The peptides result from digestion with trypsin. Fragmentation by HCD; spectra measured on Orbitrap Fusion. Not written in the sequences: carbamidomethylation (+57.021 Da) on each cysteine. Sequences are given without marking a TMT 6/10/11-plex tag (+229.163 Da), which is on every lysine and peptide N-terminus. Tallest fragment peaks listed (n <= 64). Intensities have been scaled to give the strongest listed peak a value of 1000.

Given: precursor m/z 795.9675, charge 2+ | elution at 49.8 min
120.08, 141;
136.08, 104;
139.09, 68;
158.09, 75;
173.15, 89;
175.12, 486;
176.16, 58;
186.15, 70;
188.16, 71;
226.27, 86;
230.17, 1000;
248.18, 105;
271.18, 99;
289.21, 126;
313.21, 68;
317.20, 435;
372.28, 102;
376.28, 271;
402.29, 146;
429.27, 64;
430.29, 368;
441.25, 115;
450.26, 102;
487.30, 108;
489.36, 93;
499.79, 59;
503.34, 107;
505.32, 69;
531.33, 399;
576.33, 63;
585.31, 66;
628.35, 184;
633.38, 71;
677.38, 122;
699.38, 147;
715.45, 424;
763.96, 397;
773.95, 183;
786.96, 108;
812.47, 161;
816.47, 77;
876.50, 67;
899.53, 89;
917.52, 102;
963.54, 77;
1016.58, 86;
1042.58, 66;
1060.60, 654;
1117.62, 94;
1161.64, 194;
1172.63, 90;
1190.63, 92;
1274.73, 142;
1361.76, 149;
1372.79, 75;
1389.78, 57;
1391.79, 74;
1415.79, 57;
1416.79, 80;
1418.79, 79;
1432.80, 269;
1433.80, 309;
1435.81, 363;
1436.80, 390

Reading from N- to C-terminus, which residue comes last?
R = arginine.

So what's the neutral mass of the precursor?
In daltons, 1589.920, from (m/z − 1.00728) × 2.

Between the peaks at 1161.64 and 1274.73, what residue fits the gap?
For a gap of 113.09, the match is leucine or isoleucine (L/I), with residue mass 113.08.

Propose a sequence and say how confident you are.
SLTPSTTVSSILR
Estimated confidence: 0.99
Other possibilities: none close

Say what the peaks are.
{"175.12": "y1", "963.54": "y9", "1060.60": "y10", "1161.64": "y11", "1274.73": "y12", "317.20": "b1", "430.29": "b2", "531.33": "b3", "816.47": "b6", "917.52": "b7", "1016.58": "b8", "158.09": "y1-NH3", "271.18": "y2-NH3", "1042.58": "y10-H2O", "1172.63": "b10-H2O", "289.21": "a1", "402.29": "a2", "503.34": "a3", "786.96": "p-H2O 2+", "230.17": "intact tag"}

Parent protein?
Disks large homolog 5 (DLG5, Q8TDM6), residues 1181 to 1193.